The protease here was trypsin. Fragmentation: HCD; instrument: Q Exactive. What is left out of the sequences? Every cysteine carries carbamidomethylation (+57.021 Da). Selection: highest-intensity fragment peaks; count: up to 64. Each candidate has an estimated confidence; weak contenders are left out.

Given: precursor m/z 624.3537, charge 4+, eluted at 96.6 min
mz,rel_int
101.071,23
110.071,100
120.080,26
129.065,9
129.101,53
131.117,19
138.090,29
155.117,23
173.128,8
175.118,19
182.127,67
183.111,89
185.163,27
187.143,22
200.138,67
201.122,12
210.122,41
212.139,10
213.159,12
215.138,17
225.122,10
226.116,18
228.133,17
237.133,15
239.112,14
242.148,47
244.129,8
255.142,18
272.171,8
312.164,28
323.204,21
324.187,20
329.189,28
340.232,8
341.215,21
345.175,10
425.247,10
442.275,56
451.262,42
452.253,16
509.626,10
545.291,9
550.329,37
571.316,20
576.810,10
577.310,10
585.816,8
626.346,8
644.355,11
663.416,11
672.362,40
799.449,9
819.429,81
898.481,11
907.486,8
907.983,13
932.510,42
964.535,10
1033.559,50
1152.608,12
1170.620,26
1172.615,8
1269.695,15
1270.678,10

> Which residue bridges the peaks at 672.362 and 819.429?
The gap comes to 147.067. The residue that fits is phenylalanine (F), residue mass 147.068.

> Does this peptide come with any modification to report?
Modifications to report: none.

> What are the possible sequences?
QVLQVITDKSIVHTLFTEIGPR
Conf.: confident, 99%

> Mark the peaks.
a1 (101.071), immonium H (110.071), immonium F (120.080), internal-SI-28 (173.128), y1 (175.118), internal-SI-18 (183.111), internal-VL-28 (185.163), internal-IT-28 (187.143), a2 (200.138), internal-SI (201.122), b2-18 (210.122), internal-VL (213.159), internal-IT (215.138), b2 (228.133), internal-VH (237.133), internal-HT (239.112), internal-LQ (242.148), internal-DK (244.129), y2-17 (255.142), y2 (272.171), y3-17 (312.164), b3-18 (323.204), b3-17 (324.187), y3 (329.189), b3 (341.215), internal-TDK (345.175), y4-17 (425.247), y4 (442.275), b4-18 (451.262), b4-17 (452.253), b5-18 (550.329), y5 (571.316), y10-18^2 (576.810), y10-18^2 isotope (577.310), y10^2 (585.816), y11-18^2 (626.346), b6-18 (663.416), y6 (672.362), y14^2 (799.449), y7 (819.429), y16-18^2 (898.481), y16^2 (907.486), y16^2 isotope (907.983), y8 (932.510), y9 (1033.559), y10-18 (1152.608), y10 (1170.620), y11 (1269.695)

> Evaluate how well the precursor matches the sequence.
With a calculated m/z of 624.3562, the error comes to -3.9 ppm.

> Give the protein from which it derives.
Large ribosomal subunit protein bL17 (rplQ, O86775), residues 65 to 86.